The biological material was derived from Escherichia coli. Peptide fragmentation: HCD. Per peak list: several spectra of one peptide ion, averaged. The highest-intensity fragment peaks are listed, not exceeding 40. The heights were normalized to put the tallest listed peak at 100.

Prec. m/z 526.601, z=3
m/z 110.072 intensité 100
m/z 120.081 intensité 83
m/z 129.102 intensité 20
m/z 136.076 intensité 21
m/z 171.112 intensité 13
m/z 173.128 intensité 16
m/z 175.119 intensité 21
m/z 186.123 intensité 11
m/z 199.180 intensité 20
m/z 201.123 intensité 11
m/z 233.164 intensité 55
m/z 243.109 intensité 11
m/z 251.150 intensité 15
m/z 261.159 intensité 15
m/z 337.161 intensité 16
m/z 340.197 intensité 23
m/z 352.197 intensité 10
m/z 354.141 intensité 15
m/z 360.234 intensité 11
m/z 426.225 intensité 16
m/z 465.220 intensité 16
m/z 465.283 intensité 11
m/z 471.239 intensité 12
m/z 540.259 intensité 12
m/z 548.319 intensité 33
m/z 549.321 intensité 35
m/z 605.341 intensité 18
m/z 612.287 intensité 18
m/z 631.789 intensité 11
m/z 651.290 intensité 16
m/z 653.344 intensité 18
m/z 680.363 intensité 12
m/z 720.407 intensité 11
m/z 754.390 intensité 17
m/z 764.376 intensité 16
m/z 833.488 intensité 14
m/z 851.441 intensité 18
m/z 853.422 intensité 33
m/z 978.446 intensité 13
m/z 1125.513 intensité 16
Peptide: IFAQHQPDAVMHLA
Certainty: 0.90
Molecular formula: C71H108N20O19S
Monoisotopic mass: 1576.7820 Da
Share of listed intensity explained: 43%
From protein: dTDP-glucose 4,6-dehydratase 1 (rfbB, P37759)
Species: Escherichia coli
Stretches of unproven order: I1-F2, A3-Q6, P7-V10, H12-A14
Peak labels: immonium H = 110.072; immonium F = 120.081; a2 = 233.164; b2 = 261.159; internal-AQH = 337.161; y3 = 340.197; internal-AQHQ = 465.220; y4 = 471.239; internal-PDAVMH = 651.290; y8 = 853.422